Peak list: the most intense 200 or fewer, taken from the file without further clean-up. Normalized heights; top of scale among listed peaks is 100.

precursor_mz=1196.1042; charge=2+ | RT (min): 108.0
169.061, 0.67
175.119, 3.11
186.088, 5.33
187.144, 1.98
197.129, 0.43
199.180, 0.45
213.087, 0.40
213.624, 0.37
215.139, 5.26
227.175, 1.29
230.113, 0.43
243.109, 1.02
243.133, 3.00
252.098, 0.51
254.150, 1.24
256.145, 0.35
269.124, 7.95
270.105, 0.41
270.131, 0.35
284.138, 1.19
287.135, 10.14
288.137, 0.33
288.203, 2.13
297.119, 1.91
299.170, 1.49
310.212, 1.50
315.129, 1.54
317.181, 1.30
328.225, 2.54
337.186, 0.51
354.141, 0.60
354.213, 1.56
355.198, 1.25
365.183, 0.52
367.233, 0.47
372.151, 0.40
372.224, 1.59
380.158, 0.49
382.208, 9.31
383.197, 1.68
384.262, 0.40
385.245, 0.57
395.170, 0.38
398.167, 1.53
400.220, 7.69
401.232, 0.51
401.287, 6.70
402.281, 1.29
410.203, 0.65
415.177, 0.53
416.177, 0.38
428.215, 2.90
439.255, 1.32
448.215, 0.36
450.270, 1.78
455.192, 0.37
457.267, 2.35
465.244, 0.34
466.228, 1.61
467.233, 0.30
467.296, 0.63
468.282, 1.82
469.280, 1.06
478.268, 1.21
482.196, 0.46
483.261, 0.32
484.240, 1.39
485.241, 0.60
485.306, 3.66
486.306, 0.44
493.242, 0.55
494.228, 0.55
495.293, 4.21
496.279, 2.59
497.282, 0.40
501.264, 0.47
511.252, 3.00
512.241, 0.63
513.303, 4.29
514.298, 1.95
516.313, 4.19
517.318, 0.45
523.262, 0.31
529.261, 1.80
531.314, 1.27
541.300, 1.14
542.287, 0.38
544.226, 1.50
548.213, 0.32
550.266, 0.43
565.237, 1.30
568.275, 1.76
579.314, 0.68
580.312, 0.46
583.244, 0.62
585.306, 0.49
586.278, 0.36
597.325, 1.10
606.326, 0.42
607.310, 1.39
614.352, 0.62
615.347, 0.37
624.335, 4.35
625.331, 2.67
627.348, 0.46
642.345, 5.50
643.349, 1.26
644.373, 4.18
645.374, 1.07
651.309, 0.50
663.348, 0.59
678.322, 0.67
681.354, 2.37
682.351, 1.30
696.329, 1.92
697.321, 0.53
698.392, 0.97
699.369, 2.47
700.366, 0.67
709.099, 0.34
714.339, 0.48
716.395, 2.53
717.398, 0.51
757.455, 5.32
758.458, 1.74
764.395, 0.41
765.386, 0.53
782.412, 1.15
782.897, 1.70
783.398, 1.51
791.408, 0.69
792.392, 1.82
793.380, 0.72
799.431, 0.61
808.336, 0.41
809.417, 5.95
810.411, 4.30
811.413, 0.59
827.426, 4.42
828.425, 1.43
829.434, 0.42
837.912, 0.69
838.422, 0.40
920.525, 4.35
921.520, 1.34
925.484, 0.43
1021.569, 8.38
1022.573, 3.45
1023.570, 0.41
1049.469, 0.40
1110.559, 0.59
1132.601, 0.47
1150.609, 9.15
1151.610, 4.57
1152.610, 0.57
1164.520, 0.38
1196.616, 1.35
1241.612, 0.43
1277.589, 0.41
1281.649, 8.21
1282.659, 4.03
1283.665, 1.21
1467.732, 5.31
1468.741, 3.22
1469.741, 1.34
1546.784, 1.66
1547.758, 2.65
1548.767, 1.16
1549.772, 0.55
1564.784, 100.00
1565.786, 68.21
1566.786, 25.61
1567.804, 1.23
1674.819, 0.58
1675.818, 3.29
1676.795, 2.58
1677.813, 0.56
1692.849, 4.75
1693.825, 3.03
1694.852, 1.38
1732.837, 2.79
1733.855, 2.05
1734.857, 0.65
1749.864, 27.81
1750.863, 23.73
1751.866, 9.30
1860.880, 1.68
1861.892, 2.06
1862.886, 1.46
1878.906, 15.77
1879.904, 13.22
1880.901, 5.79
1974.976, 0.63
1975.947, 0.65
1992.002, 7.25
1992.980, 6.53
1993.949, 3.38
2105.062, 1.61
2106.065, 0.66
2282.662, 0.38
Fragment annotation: y1+ +R (175.119) | y2+ +L (288.203) | y3+ +I (401.287) | y4+ +D (516.313) | y5+ +Q (644.373) | y6+ +L (757.455) | y7+ +Y (920.525) | y8+ +T (1021.569) | y9+ +E (1150.609) | y10+ +M (1281.649) | y11+ +W (1467.732) | y12+ +P (1564.784) | y12++ (782.897) | y13+ +Q (1692.849) | y14+ +G (1749.864) | y15+ +E (1878.906) | y16+ +L (1992.002) | y17+ +L (2105.062) | b2+ +GQ (186.088) | b3+ +T (287.135) | b4+ +L (400.220) | b5+ +L (513.303) | b6+ +E (642.345) | b7+ +G (699.369) | b8+ +Q (827.426) | b10+ +PW (1110.559) | y3-NH3+ (384.262) | y5-NH3+ (627.348) | y9-H2O+ (1132.601) | y12-H2O+ (1546.784) | y12-NH3+ (1547.758) | y13-H2O+ (1674.819) | y13-NH3+ (1675.818) | y13-H2O++ (837.912) | y14-NH3+ (1732.837) | y15-H2O+ (1860.880) | y16-NH3+ (1974.976) | b2-NH3+ (169.061) | b3-H2O+ (269.124) | b3-NH3+ (270.105) | b4-H2O+ (382.208) | b4-NH3+ (383.197) | b5-H2O+ (495.293) | b5-NH3+ (496.279) | b6-H2O+ (624.335) | b7-H2O+ (681.354) | b8-H2O+ (809.417) | a4+ (372.224) | a5+ (485.306) | a6+ (614.352) | a8+ (799.431) | internal-TL-CO (187.144) | internal-TL-H2O (197.129) | internal-LL-CO (199.180) | internal-TL (215.139) | internal-LL (227.175) | internal-QT (230.113) | internal-LE (243.133) | internal-PW-CO (256.145) | internal-PW (284.138) | internal-EGQ-H2O (297.119) | internal-TLL-H2O (310.212) | internal-EGQ (315.129) | internal-TLL (328.225) | internal-PWM (415.177) | internal-LEGQ (428.215) | internal-TLLE (457.267) | internal-PWME (544.226) | internal-PWMETY (808.336) | b3+ isotope (288.137) | a5+ isotope (486.306) | b5-NH3+ isotope (497.282) | y4+ isotope (517.318) | b6+ isotope (643.349) | y5+ isotope (645.374) | b7-H2O+ isotope (682.351) | y6+ isotope (758.458) | y12++ isotope (783.398) | b8+ isotope (828.425) | b8+ 2nd isotope (829.434) | y8+ isotope (1022.573) | y8+ 2nd isotope (1023.570) | y9+ isotope (1151.610) | y9+ 2nd isotope (1152.610) | y10+ isotope (1282.659) | y10+ 2nd isotope (1283.665) | y11+ isotope (1468.741) | y11+ 2nd isotope (1469.741) | y12-NH3+ isotope (1548.767) | y12-NH3+ 2nd isotope (1549.772) | y12+ isotope (1565.786) | y12+ 2nd isotope (1566.786) | y14-NH3+ isotope (1733.855) | y14-NH3+ 2nd isotope (1734.857) | y14+ isotope (1750.863) | y14+ 2nd isotope (1751.866) | y15-H2O+ isotope (1861.892) | y15-H2O+ 2nd isotope (1862.886) | y15+ isotope (1879.904) | y15+ 2nd isotope (1880.901) | y17+ isotope (2106.065)
Top candidate: GQTLLEGQPWMETYLQDILR, 99%
Molecular formula: C107H167N27O33S
Calculated monoisotopic mass: 2390.1940 Da
Share of listed intensity explained: 84%
Bonds covered: 18 of 19
Source protein: Collagen alpha-6(VI) chain (COL6A6, A6NMZ7)
Position in protein: 1200-1219
Protein's organism: Homo sapiens

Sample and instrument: The sample derives from Homo sapiens. The sample: material: lung tissue; clinical group: adjacent non-malignant lung tissue; method: nanoLC-MS/MS, Q Exactive Plus, data-dependent, label-free. Peptides were generated by digestion with trypsin. For these spectra the fragmentation method was HCD.